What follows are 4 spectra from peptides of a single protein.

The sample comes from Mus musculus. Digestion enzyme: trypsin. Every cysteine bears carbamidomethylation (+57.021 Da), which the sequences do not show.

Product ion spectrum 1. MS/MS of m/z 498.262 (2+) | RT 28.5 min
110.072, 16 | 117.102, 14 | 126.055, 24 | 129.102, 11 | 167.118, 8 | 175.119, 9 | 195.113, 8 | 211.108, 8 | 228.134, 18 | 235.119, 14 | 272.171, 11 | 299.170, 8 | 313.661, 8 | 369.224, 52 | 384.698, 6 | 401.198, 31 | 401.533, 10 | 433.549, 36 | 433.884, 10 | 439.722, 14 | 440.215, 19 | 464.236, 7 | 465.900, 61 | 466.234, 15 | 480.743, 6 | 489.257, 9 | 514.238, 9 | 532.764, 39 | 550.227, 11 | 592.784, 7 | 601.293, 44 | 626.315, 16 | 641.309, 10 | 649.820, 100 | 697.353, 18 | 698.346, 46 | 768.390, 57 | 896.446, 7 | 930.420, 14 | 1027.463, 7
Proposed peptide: VQAAHQWR (secure)
Fragment annotation: y1 +R (175.119); y3 +QW (489.257); y4 +H (626.315); y4^2+ (313.661); y5 +A (697.353); y6 +A (768.390); y6^2+ (384.698); y7 +Q (896.446); b2 +VQ (228.134); b3 +A (299.170); y7-NH3^2+ (440.215); b2-NH3 (211.108); H immonium (110.072)

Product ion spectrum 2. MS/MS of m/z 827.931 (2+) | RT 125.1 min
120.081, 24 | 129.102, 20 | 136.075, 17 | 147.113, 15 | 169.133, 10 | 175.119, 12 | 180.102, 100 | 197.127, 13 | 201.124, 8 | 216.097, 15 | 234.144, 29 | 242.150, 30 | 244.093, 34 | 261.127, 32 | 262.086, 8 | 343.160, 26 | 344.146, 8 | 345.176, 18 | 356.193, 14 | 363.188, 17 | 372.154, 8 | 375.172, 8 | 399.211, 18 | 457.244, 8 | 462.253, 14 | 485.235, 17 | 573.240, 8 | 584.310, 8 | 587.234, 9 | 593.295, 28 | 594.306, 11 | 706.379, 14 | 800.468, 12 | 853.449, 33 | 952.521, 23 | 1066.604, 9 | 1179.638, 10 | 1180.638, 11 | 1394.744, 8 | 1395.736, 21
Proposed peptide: LM[Oxidation]NTNLVFIMVESK (secure)
Fragment annotation: y1 +K (147.113); y2 +S (234.144); y3 +E (363.188); y4 +V (462.253); y5 +M (593.295); y6 +I (706.379); y7 +F (853.449); y8 +V (952.521); y10 +NL (1179.638); y12 +NT (1394.744); b2 +LM[Oxidation] (261.127); b3 +N (375.172); y1-H2O (129.102); y3-H2O (345.176); b2-CH4SO (197.127); b5-NH3 (573.240); F immonium (120.081); y10 iso1 (1180.638)

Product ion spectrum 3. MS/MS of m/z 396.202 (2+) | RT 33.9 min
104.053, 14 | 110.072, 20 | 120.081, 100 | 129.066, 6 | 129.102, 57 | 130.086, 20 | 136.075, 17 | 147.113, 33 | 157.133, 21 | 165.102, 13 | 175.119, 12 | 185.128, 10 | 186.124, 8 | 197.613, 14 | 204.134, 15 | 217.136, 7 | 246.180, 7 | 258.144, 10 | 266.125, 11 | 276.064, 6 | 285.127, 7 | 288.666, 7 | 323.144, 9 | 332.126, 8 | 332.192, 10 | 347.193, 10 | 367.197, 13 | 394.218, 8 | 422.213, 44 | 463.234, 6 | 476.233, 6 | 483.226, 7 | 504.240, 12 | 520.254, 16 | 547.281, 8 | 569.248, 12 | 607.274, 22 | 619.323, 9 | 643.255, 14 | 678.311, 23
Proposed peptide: LAMEAEK (secure)
Fragment annotation: y1 +K (147.113); y3 +AE (347.193); y4 +E (476.233); y5 +M (607.274); y6 +A (678.311); b2 +LA (185.128); y1-H2O (129.102); y1-NH3 (130.086); y2-H2O (258.144); a2 (157.133); int(AME) (332.126); M immonium (104.053)

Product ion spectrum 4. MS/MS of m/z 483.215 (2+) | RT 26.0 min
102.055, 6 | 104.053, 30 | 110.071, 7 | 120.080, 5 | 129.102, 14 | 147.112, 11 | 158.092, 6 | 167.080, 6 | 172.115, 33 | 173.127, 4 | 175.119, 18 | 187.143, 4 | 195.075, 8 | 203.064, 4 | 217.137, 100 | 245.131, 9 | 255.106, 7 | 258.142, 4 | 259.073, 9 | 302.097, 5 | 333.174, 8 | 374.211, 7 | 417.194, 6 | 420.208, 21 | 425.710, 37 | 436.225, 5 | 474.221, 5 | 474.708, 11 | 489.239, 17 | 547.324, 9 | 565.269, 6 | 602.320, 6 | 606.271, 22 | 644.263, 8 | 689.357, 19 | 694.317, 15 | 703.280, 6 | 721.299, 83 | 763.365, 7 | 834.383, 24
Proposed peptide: MIDGESGEK (secure)
Fragment annotation: y1 +K (147.112); y3 +GE (333.174); y4 +S (420.208); y6 +GE (606.271); y7 +D (721.299); y8 +I (834.383); b2 +MI (245.131); y1-H2O (129.102); y2-H2O (258.142); a2 (217.137); int(DGE) (302.097); E immonium (102.055); M immonium (104.053)

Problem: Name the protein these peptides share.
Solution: Voltage-dependent calcium channel subunit alpha-2/delta-1 (Cacna2d1, O08532).

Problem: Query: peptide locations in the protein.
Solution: LAMEAEK (100-106), VQAAHQWR (107-114), MIDGESGEK (578-586), LMNTNLVFIMVESK (1008-1021).

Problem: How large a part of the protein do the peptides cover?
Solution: The covered part amounts to 38 of 1103 residues (3%).